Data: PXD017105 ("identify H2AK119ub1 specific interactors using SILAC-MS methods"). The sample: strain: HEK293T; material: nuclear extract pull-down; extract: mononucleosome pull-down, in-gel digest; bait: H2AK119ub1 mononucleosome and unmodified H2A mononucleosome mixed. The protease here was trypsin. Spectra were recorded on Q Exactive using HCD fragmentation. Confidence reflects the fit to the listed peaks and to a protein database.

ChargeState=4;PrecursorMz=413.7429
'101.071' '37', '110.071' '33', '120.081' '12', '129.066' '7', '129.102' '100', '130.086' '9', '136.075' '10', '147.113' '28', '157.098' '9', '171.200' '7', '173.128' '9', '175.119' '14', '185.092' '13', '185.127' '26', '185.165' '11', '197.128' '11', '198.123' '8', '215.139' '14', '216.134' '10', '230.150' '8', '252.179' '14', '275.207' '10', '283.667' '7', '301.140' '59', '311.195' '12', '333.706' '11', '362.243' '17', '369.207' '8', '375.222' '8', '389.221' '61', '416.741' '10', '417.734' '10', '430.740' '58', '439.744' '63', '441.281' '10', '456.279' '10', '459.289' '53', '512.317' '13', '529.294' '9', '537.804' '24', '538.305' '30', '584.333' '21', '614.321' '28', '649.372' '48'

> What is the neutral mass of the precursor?
Subtract 1.00728 from the m/z and multiply the result by 4: 1650.942 Da.

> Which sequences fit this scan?
LRIEHQTITTPSKK 0.99

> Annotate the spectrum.
imm(Q) at 101.071 | imm(H) at 110.071 | y1-H2O at 129.102 | y1-NH3 at 130.086 | y1 at 147.113 | internal PS-CO at 157.098 | internal PS at 185.092 | internal TI-H2O at 197.128 | internal SK-H2O at 198.123 | internal TI at 215.139 | internal SK at 216.134 | y4^2 at 230.150 | b2-H2O at 252.179 | y2 at 275.207 | b6^2 at 389.221 | b7-H2O^2 at 430.740 | b7^2 at 439.744 | y4-H2O at 441.281 | y4 at 459.289 | b4 at 512.317 | b9-H2O^2 at 537.804 | b9-H2O^2 isotope at 538.305 | b5 at 649.372